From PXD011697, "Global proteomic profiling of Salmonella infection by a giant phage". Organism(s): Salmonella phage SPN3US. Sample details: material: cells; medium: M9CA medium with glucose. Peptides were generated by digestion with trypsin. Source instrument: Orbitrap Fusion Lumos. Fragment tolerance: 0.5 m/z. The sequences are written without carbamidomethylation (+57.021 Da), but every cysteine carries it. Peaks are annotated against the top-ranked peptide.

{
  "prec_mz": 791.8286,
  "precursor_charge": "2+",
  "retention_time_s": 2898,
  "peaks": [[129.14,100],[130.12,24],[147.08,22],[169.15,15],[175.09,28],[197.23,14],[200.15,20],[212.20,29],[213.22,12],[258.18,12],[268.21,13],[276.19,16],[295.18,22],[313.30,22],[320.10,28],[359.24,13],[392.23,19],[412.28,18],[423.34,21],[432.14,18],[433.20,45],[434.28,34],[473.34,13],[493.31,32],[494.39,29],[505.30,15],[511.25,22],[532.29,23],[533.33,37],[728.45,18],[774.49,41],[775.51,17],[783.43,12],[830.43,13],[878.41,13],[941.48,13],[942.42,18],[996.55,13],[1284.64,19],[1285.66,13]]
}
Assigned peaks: 129.14 is y1-18, 493.31 is b5-18, 147.08 is y1, 511.25 is b5, 423.34 is y3, 392.23 is b4-18, 276.19 is y2, 268.21 is a3, 941.48 is y8, 258.18 is y2-18
Sequence: (pyro)-QSPNTMNDM(ox)AAFEK
Probability correct: 85%
Alternative assignments: (pyro)-QSPNTM(ox)NDMAAFEK - 5%
Molecular formula: C65H99N17O25S2; Theoretical neutral mass: 1581.6439 Da; Error: -0.8 ppm; Share of listed intensity explained: 30%; Bonds covered: 5 of 13; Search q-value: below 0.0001; Precursor neutral mass: 1581.643 Da